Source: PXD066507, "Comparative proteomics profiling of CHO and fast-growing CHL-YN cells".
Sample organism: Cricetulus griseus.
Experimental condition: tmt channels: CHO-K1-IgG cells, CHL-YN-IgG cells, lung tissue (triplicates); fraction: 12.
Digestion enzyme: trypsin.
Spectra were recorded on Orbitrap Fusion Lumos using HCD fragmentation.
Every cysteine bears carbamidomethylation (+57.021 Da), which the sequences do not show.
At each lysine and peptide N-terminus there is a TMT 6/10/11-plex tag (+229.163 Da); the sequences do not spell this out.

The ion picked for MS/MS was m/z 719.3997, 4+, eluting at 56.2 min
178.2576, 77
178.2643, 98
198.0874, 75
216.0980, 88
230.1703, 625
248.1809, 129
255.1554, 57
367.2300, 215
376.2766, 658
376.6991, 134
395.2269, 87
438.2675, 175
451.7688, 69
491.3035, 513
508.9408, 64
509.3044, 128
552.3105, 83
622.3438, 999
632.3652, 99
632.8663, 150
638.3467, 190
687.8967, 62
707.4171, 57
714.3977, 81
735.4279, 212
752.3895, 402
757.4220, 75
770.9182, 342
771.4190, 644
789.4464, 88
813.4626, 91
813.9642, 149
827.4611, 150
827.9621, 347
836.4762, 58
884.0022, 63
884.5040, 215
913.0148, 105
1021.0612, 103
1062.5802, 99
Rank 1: HAAENPGKYNILGTNTIMDK
How sure: 99%
Modifications: only the fixed ones
Mass error: +0.7 ppm
Share of listed intensity explained: 67%
Bond coverage: 14 of 19
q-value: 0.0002
Measured neutral mass: 2873.570 Da
Assigned peaks: 622.3438 y3, 376.2766 y1, 230.1703 tag ion, 491.3035 y2, 752.3895 b5, 770.9182 b10^2, 367.2300 b1, 735.4279 y4, 638.3467 b4, 438.2675 b2, 632.8663 b8^2 M+1, 827.4611 b11^2, 376.6991 b5^2, 509.3044 b3, 632.3652 b8^2, 216.0980 int TN, 789.4464 int PGKYN, 198.0874 int TN-18, 884.0022 b12^2, 836.4762 y5, 255.1554 b3^2